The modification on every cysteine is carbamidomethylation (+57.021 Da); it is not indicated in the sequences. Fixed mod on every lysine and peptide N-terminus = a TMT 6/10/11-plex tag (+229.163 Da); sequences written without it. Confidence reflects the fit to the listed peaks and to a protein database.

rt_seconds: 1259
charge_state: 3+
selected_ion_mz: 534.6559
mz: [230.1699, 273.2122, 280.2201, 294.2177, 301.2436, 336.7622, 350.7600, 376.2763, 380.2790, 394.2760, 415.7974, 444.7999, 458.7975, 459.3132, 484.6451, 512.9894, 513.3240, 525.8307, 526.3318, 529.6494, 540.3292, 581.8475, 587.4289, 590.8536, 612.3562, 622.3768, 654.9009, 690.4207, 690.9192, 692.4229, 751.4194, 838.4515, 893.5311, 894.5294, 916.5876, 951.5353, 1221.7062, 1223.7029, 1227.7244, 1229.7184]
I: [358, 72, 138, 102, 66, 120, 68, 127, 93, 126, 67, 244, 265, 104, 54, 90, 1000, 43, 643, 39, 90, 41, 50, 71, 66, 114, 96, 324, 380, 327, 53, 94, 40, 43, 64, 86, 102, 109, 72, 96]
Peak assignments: y1+ at 376.2763 | b1+ at 587.4289 | b1++ at 294.2177 | b2++ at 350.7600 | b3++ at 394.2760 | b4+ at 916.5876 | b4++ at 458.7975 | b5++ at 540.3292 | y2-CH4SO+ at 459.3132 | y3-CH4SO+ at 622.3768 | y4-CH4SO+ at 751.4194 | y5-CH4SO+ at 838.4515 | y6-CH4SO+ at 951.5353 | precursor-CH4SO+++ at 513.3240 | cleaved tag at 230.1699
Leading candidate: KLSEYM(+15.99)K
Reliability: probable
Elemental formula: C64[13C]12H127N12[15N]3O19S
Calculated monoisotopic mass: 1600.9467 Da
Error: -0.5 ppm
Matched intensity: 44%
Cleavages seen: 6 of 6
Neutral mass: 1600.946 Da
Order not shown by the fragments: none

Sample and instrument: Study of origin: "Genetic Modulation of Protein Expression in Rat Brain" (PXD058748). The analysed material came from Rattus norvegicus. Recorded for this sample: material: whole brain. Digest: trypsin. For these measurements the instrument was Orbitrap Fusion and fragmentation was done by HCD.